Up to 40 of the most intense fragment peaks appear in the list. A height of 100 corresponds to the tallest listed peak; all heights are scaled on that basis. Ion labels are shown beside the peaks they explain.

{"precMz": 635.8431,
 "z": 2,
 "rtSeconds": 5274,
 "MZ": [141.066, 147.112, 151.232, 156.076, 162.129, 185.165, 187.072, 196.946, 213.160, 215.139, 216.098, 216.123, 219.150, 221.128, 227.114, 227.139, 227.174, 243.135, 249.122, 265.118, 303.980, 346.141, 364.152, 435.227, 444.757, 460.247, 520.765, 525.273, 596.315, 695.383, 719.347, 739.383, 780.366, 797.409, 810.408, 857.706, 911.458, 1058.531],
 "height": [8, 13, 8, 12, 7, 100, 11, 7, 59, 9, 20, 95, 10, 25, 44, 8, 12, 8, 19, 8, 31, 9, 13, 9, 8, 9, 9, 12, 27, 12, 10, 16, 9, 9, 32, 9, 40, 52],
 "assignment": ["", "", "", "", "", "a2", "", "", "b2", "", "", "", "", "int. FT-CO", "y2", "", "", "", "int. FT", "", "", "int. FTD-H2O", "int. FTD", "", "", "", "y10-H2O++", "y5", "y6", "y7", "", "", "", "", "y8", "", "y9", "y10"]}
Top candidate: LVFTDVANAIHA, 99%
Theoretical neutral mass: 1269.6717 Da; Precursor mass error: -0.1 ppm; Backbone bonds with an ion: 7 of 11; Protein match: C22H3ORF18 protein (C22H3orf18, A6QLJ9); Location: 151-162; Organism: Bos taurus; Order taken from the database: L1-V2, N8-I10, H11-A12

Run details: The sample was obtained from Bos taurus. Experimental condition: material: hypothalamic arcuate nucleus. The digestion used trypsin. Fragmentation: HCD; instrument: Q Exactive HF.